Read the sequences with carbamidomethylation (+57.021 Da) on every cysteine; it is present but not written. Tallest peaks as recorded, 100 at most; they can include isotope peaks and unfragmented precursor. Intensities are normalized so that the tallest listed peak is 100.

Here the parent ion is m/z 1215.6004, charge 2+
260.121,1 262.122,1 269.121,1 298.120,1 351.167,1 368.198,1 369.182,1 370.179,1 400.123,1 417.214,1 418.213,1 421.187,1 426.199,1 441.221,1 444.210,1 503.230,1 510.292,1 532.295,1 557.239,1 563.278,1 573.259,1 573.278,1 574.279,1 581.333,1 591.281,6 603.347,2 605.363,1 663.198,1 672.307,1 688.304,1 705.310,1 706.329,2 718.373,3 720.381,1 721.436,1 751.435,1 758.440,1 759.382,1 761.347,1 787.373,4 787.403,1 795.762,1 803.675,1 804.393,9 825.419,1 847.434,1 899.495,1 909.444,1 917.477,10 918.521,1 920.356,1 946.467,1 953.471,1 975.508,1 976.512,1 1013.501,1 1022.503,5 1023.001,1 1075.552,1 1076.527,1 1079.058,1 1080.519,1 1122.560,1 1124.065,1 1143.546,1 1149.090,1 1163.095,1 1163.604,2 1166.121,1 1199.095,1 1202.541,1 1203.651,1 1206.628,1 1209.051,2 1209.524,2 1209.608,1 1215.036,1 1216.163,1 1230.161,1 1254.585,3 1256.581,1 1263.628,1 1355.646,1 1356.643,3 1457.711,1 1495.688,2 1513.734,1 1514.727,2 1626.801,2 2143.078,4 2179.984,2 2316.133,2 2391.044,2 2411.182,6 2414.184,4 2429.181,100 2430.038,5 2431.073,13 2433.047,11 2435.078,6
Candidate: N(deam)ATVGFNVIGTTSSYAQDTNQLK
Confidence in the match: probable
Calculated monoisotopic mass: 2429.1710 Da | Precursor error: +6.3 ppm | Share of listed intensity explained: 24% | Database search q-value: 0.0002
Explained peaks: a3 at 260.121, b4-H2O at 369.182, b5-H2O at 426.199, b5 at 444.210, b6-H2O at 573.259, b6 at 591.281, y5 at 603.347, b7-NH3 at 688.304, b7 at 705.310, y6 at 718.373, b8-NH3 at 787.373, b8 at 804.393, b9 at 917.477, y19-H2O 2+ at 1013.501, y19 2+ at 1022.503, y19 2+ isotope at 1023.001, b11 at 1075.552, y9 at 1080.519, y21 2+ at 1122.560, y22-H2O 2+ at 1149.090, y11 at 1254.585, b13 at 1263.628, y12 at 1355.646, b15-H2O at 1495.688, b15 at 1513.734, b15 isotope at 1514.727, y15 at 1626.801, y20 at 2143.078

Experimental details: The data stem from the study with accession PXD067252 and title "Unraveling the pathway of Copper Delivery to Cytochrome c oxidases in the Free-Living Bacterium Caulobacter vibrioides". Sample: Caulobacter vibrioides NA1000. Experimental condition: strain: NA1000; material: whole cells. Protease used: trypsin. MS instrument: timsTOF Pro.